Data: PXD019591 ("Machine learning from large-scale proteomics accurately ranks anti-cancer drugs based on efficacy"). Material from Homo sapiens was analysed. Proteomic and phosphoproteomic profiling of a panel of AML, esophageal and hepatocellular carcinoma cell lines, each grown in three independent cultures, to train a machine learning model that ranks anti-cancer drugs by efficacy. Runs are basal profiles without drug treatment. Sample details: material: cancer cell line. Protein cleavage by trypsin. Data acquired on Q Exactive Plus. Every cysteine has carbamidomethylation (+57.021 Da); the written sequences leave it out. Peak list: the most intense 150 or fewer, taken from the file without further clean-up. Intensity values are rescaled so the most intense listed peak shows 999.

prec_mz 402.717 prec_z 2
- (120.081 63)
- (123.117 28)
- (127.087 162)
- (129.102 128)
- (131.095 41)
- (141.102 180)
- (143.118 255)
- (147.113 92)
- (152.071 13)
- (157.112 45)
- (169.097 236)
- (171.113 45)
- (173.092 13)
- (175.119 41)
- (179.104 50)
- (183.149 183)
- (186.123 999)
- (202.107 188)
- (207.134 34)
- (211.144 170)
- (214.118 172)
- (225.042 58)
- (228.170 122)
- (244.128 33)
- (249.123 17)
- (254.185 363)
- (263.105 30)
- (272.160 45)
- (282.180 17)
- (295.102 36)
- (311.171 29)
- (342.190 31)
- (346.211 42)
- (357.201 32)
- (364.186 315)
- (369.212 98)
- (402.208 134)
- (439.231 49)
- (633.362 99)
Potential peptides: no confident match
Neutral mass: 803.419 Da